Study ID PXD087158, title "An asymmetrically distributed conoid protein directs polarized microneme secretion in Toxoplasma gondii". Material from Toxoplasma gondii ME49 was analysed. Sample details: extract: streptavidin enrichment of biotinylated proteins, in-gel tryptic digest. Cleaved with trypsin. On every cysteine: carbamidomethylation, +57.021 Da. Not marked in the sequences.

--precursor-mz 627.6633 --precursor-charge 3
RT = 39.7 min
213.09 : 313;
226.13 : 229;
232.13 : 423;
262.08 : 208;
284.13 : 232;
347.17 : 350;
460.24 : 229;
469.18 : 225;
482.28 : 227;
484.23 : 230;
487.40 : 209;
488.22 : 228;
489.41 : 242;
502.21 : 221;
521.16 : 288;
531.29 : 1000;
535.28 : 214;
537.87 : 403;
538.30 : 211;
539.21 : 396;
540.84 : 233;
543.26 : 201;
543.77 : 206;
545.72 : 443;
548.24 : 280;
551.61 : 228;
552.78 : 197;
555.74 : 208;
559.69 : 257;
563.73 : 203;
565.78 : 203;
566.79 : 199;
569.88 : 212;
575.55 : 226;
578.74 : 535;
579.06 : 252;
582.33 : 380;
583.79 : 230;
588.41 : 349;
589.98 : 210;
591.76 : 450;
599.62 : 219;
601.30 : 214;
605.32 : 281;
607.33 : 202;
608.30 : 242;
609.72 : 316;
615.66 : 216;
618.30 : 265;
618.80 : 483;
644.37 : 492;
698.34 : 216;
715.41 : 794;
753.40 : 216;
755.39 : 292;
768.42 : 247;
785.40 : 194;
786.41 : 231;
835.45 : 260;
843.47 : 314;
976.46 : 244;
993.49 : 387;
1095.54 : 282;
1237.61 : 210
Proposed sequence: VKEETPAPDAGAALALDGR
Reliability: 0.90
Modified residues: none; Calculated monoisotopic mass: 1879.9640 Da; Precursor mass error: +2.2 ppm; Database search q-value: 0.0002; Protein: AP2 domain transcription factor AP2XII-4 (AP2XII4, A0A125YU40); Organism: Toxoplasma gondii
Ion assignments: y5 at 531.29, y7 at 715.41, y6 at 644.37, y3 at 347.17, y9 at 843.47, b7 at 755.39, b11 at 1095.54, b12²⁺ at 583.79, b13 at 1237.61